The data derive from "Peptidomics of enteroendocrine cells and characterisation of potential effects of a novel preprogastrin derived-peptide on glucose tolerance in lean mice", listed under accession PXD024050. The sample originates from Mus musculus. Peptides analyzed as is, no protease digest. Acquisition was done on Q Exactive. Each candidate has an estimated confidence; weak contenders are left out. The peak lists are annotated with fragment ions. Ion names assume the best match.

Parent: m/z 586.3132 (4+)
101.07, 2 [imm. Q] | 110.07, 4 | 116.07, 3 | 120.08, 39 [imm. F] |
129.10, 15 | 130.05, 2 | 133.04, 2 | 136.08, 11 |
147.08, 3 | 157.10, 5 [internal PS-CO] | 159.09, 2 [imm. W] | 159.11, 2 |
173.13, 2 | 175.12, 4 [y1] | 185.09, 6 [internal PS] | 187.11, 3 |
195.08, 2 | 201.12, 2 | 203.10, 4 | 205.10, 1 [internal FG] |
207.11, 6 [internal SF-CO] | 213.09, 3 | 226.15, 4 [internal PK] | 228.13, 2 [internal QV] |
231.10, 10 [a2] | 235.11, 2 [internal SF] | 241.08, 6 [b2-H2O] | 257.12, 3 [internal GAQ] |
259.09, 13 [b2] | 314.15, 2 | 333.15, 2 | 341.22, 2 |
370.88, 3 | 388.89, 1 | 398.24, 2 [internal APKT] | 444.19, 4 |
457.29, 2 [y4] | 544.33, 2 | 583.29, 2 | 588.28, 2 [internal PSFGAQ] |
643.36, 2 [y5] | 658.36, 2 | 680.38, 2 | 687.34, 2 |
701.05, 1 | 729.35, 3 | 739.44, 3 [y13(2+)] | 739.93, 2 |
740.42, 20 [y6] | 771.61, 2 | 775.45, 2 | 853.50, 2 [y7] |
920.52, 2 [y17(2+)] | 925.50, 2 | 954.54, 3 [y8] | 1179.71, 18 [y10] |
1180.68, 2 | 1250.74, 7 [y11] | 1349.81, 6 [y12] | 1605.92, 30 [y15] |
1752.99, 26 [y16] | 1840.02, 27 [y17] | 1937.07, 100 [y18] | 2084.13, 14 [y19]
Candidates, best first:
* EEFPSFGAQVAPKTLPWGPKR 99%
Chemical formula: C110H164N28O29
Error: +0.8 ppm
Species: Mus musculus
Residues the ladder does not order: G7-A8, P12-K13, G18-K20